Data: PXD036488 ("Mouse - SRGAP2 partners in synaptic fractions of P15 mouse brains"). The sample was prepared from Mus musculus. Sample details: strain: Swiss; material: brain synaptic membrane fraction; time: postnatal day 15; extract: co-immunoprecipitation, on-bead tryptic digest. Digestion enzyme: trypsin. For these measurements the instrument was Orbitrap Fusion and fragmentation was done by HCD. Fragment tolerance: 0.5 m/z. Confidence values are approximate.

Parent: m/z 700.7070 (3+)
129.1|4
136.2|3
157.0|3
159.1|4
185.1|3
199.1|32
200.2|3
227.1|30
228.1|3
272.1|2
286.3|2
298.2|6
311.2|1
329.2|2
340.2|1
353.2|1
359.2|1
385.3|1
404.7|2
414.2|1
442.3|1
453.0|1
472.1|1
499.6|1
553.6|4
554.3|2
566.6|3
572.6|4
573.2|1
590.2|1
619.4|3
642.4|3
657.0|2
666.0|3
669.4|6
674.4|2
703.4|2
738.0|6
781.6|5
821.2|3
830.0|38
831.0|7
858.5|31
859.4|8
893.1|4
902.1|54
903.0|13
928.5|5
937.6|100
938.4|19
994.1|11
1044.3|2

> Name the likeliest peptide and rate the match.
LLASGPSAGGSRTDTSGLLSPR (confident)

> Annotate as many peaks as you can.
937.6  y20 2+
902.1  y19 2+
830.0  y17 2+
199.1  a2
858.5  y18 2+
227.1  b2
994.1  y21 2+
738.0  y15 2+
669.4  a8
298.2  b3
781.6  y16 2+
893.1  y19-H2O 2+
157.0  y1-H2O
642.4  y6
272.1  y2

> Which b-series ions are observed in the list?
b2 and b3.

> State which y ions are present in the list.
y2, y6, y15, y16, y17, y18, y19, y20 and y21.